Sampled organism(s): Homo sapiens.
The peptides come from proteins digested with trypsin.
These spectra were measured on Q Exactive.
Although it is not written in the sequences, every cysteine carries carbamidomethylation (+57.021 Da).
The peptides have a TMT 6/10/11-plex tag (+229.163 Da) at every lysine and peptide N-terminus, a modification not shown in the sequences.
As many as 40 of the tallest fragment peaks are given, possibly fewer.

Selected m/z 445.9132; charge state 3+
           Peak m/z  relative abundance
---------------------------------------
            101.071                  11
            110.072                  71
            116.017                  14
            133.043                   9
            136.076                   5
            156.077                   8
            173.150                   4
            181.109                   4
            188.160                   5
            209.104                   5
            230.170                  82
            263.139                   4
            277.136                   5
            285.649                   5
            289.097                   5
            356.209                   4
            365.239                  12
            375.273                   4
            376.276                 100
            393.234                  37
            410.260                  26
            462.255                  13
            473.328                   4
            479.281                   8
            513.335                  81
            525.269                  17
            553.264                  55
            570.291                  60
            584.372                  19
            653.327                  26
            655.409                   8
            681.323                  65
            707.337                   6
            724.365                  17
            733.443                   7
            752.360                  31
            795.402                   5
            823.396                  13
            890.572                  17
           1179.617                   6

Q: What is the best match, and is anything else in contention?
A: YCQAAHK, probability 0.99

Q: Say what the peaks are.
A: y1 (376.276), cleaved tag (230.170), y2 (513.335), immonium H (110.072), b3 (681.323), b2 (553.264), b1 (393.234), b4 (752.360), a3 (653.327), y3 (584.372), a4 (724.365), a2 (525.269), b5 (823.396), a1 (365.239), immonium Q (101.071), immonium C(cam) (133.043), y4 (655.409), immonium Y (136.076), int AH (209.104), a5 (795.402), int CQ (289.097), int AH-CO (181.109)